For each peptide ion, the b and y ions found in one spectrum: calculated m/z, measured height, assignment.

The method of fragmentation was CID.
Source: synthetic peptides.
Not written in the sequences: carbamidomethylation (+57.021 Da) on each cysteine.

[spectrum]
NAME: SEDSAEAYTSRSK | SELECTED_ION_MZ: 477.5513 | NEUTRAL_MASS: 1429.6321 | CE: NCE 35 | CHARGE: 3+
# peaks
217.082(120) b2
332.109(20) b3
406.717(20) y7^2
471.238(70) y8^2
506.757(40) y9^2
550.273(110) y10^2
578.326(10) y5
599.255(60) b11^2
607.786(999) y11^2
672.307(60) y12^2

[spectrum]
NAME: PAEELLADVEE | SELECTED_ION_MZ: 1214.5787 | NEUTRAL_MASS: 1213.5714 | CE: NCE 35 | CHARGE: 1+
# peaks
427.182(80) b4
540.266(150) b5
653.350(270) b6
675.320(40) y6
724.388(360) b7
788.404(30) y7
839.415(889) b8
917.446(20) y8
938.483(999) b9
1046.489(20) y9
1067.526(879) b10

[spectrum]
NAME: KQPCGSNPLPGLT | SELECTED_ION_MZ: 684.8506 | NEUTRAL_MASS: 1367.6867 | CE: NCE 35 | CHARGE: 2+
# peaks
233.150(10) y2
257.161(10) b2
387.224(549) y4
491.742(10) b9^2
514.244(10) b4
540.269(30) b10^2
568.779(30) b11^2
571.266(20) b5
597.361(70) y6
625.322(579) b12^2
658.298(40) b6
711.404(20) y7
772.341(90) b7
855.457(20) y9
982.477(999) b9
1112.541(120) y11
1136.552(10) b11

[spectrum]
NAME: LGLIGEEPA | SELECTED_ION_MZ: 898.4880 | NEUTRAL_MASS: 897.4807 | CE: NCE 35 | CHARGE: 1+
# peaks
316.150(20) y3
397.281(20) b4
502.214(20) y5
583.345(90) b6
615.298(70) y6
712.388(999) b7
728.383(30) y7
809.440(40) b8

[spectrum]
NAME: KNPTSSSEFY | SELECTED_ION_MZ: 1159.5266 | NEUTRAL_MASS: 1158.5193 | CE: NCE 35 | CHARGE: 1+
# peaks
441.246(40) b4
528.278(40) b5
615.310(50) b6
632.256(40) y5
702.342(70) b7
719.288(30) y6
820.336(20) y7
831.384(360) b8
917.389(999) y8
978.453(829) b9
1031.432(170) y9